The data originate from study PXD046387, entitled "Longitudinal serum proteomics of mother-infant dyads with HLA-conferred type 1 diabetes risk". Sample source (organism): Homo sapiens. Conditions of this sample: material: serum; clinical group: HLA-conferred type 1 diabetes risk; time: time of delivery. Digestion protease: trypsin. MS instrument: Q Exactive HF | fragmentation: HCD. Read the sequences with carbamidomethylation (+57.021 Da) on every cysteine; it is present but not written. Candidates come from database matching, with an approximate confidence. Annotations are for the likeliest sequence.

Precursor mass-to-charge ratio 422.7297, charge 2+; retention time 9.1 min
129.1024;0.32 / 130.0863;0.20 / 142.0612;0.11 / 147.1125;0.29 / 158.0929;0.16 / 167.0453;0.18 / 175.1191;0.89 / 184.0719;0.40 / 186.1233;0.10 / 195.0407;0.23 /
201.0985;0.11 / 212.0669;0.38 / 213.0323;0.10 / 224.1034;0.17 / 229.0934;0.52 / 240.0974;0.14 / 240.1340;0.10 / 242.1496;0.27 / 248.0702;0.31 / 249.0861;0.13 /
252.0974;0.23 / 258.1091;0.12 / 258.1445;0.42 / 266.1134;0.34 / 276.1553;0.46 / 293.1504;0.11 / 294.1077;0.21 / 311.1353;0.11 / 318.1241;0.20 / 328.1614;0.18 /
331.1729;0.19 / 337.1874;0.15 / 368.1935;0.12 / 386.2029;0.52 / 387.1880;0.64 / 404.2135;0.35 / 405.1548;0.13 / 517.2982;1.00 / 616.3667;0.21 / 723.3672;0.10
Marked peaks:
y1-H2O	129.1024
y1-NH3	130.0863
y1	147.1125
a2	201.0985
b2-NH3	212.0669
b2	229.0934
int(QE-H2O)	240.0974
int(LQ)	242.1496
int(QE)	258.1091
y2-H2O	258.1445
y2	276.1553
b3-NH3	311.1353
b3	328.1614
y3-H2O	386.2029
y3-NH3	387.1880
y3	404.2135
y4	517.2982
y5	616.3667
Top hit: NNVLQEK (0.99)
Elemental formula: C35H61N11O13; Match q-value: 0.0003; Specificity: one end was not made by the enzyme; Residues the ladder does not order: none